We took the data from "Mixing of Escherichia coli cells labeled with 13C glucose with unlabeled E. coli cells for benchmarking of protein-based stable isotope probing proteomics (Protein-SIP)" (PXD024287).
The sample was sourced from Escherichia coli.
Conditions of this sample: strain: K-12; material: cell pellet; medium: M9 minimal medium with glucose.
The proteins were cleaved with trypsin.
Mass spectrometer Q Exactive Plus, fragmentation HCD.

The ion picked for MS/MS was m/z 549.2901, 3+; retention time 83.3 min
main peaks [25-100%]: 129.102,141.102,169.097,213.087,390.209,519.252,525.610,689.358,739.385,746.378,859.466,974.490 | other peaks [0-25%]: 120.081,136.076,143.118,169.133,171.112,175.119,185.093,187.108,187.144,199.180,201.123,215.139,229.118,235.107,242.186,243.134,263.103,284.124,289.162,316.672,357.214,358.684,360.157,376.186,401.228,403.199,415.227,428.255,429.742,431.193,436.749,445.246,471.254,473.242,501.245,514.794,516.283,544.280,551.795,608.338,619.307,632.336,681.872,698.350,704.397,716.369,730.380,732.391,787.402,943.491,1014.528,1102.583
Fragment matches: y4 at 519.25 | y7 at 746.38 | a2 at 141.10 | y3 at 390.21 | PD internal at 213.09 | y9 at 974.49 | y6 at 689.36 | y13 2+ at 739.39 | y14 3+ at 525.61 | b2 at 169.10 | y8 at 859.47 | y12 2+ at 681.87 | imm F at 120.08 | PDF internal at 360.16 | y1 at 175.12 | IG-CO internal at 143.12 | y5 at 632.34 | DF internal at 263.10 | y10 2+ at 551.80 | DI-CO internal at 201.12 | b3 at 284.12 | b10 at 1014.53 | LE-CO internal at 215.14 | y11 2+ at 608.34 | DF-CO internal at 235.11 | PD-CO internal at 185.09 | y10 at 1102.58 | y4-H2O at 501.25 | LK internal at 242.19 | IG internal at 171.11 | a4 at 403.20 | b7 at 787.40 | PDFL internal at 473.24 | DI internal at 229.12 | b5 at 544.28 | y5 2+ at 316.67 | y13-H2O 2+ at 730.38 | y2 at 289.16 | DFL internal at 376.19 | b4 at 431.19 | LKD internal at 357.21 | LE internal at 243.13 | a5 at 516.28
Suggested sequence: APDFLKDIGGLETNR
Confidence: 0.99
Modifications: none | Formula: C72H116N20O24 | Theoretical neutral mass: 1644.8471 Da | Mass error: +0.8 ppm | Matched intensity: 82% | Backbone bonds with an ion: 14 of 14 | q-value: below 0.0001 | From protein: Type II NADH:quinone oxidoreductase (ndh, P00393) | Organism: Escherichia coli | Order not fixed by the main ion series: none